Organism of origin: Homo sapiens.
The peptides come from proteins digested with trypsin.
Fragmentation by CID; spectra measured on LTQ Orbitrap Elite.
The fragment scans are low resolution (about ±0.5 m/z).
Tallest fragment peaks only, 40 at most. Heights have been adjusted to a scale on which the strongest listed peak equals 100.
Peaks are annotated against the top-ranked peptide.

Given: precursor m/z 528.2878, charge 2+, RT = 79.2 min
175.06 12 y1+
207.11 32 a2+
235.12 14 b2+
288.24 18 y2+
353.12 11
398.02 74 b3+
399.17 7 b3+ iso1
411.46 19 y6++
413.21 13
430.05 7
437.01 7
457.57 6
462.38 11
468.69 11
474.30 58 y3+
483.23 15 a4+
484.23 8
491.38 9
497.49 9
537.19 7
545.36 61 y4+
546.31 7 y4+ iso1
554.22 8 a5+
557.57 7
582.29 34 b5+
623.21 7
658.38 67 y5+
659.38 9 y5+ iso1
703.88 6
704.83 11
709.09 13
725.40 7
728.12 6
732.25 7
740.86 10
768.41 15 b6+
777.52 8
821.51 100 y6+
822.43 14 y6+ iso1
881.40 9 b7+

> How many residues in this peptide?
It has 8 residues.

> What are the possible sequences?
1) AYYLAWIR (confidence 99%)